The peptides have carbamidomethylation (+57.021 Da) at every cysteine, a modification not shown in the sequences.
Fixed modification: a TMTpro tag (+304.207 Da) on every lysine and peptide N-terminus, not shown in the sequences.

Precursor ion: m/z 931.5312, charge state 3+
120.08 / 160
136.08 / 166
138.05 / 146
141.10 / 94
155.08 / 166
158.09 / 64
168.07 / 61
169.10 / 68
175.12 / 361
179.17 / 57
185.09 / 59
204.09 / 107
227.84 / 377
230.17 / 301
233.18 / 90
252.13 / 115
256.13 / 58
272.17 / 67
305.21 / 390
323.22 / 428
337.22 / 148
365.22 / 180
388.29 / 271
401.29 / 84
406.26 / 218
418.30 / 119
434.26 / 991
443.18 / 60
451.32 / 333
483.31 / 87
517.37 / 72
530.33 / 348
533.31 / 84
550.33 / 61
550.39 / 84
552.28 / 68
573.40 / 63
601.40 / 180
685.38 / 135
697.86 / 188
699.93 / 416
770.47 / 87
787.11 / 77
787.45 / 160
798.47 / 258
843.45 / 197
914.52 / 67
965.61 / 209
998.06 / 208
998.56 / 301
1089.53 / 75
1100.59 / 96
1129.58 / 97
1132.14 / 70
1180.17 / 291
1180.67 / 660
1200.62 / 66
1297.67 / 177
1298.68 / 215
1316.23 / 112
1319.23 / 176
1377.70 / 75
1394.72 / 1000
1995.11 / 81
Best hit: EPPGLPAKPPASAQPTDELLR
ID confidence: 99%
Could also be: none in contention
PTMs: only the fixed ones | Molecular formula: C113[13C]14H208N28[15N]4O37 | Mass error: -0.4 ppm | Explained intensity: 67% | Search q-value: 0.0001 | Measured neutral mass: 2791.572 Da
What each peak is:
141.10 int. PA-CO
155.08 int. PG
158.09 y1-NH3
169.10 int. PA
175.12 y1
252.13 int. PPG
256.13 int. PAS
305.21 cleaved tag
365.22 int. PPGL
401.29 y3
406.26 a1
434.26 b1
443.18 int. PTDE
530.33 y4
533.31 int. PPGLPA
552.28 int. PPASAQ
601.40 int. PAK
685.38 b4
697.86 y13(2+)
699.93 b8(2+)
770.47 a5
787.11 y20(3+)
787.45 y20(3+) M+1
798.47 b5
843.45 y7
998.06 y16(2+)
998.56 y16(2+) M+1
1129.58 y10
1180.17 y20(2+)
1180.67 y20(2+) M+1
1200.62 y11
1297.67 y12
1298.68 y12 M+1
1377.70 y13-NH3
1394.72 y13
1995.11 y16

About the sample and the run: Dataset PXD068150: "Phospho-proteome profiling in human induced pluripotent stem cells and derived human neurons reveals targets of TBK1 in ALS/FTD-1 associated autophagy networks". Organism of origin: Homo sapiens. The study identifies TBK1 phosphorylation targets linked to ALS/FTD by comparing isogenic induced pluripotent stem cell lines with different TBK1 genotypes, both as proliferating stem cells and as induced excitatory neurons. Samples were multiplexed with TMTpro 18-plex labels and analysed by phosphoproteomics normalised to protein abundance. Cell pellets lysed in guanidine HCl, reduced, alkylated, LysC/trypsin digested, TMTpro 18-plex labelled and pooled; TiO2 phosphopeptide enrichment with flow-through kept; high-pH reversed-phase fractionation; Orbitrap LC-MS/MS with HCD MS2. Digested with trypsin. These are HCD spectra.